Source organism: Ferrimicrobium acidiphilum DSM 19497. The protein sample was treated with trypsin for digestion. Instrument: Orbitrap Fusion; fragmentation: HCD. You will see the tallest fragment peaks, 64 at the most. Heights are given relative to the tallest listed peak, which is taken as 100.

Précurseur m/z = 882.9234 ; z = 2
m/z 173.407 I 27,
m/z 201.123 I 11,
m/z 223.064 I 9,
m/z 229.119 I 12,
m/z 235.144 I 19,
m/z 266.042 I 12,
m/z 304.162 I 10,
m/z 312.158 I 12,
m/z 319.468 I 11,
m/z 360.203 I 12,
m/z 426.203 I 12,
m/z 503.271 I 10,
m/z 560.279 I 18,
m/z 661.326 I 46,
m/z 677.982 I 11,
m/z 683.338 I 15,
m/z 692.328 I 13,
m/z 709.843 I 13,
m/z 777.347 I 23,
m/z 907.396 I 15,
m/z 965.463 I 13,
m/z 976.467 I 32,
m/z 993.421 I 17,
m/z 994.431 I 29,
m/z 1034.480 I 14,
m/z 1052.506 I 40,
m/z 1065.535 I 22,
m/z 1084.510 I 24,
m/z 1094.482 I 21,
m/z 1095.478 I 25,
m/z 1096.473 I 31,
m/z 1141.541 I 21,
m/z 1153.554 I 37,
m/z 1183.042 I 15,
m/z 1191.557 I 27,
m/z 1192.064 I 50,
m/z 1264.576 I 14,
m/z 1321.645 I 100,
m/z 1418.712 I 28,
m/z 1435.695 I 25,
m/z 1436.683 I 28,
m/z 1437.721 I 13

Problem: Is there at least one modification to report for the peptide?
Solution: No, none to report.

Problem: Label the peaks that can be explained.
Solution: 1321.65 y11; 661.33 y11(2+); 1052.51 y8; 1153.55 y9; 1435.70 y12; 560.28 y4; 426.20 b4-H2O; 229.12 b2; 312.16 b3-H2O; 201.12 a2; 304.16 y2

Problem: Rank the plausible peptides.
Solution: DLTNPATSEYLQQER (confidence 99%)

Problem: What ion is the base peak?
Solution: m/z 1321.645, ion y11, the last 11 residues (PATSEYLQQER), charge 1+.

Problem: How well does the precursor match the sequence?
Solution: Against the calculated m/z of 882.9236, the error is -0.2 ppm.

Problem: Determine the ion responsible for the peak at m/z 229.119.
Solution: The peak at m/z 229.119 is b2: the first 2 residues (DL), charge 1+.

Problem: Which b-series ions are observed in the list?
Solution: b2.